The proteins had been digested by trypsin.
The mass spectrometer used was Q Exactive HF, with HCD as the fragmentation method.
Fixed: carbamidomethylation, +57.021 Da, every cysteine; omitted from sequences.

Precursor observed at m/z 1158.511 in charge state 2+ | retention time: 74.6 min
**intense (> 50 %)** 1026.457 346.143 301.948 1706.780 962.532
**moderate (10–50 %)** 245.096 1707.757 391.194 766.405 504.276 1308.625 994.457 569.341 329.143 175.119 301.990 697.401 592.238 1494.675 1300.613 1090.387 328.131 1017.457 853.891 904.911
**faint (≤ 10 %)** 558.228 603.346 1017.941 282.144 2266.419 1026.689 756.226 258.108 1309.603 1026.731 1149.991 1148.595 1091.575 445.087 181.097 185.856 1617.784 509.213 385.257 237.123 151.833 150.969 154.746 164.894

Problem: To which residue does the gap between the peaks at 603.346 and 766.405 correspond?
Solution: The difference is 163.059, which corresponds to tyrosine (Y), residue mass 163.063.

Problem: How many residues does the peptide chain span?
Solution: Length: 20 residues.

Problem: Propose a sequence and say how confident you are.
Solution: YTPM[Oxidation]TPDGECGEPVYVLSER (very strong)

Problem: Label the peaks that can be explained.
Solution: 1026.457 (y18^2+), 346.143 (TPM[Oxidation] internal), 1706.780 (y15), 962.532 (y8), 245.096 (PM[Oxidation] internal), 391.194 (y3), 766.405 (y6), 504.276 (y4), 1308.625 (y11), 994.457 (y18-64^2+), 175.119 (y1), 592.238 (b5-18), 328.131 (TPM[Oxidation]-18 internal), 1017.457 (y18-18^2+), 853.891 (y15^2+), 603.346 (y5), 1017.941 (y18-17^2+), 1149.991 (precursor-17^2+), 1148.595 (y10), 1091.575 (y9), 237.123 (a2)

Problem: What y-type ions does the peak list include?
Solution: y1, y3, y4, y5, y6, y8, y9, y10, y11, y15 and y18.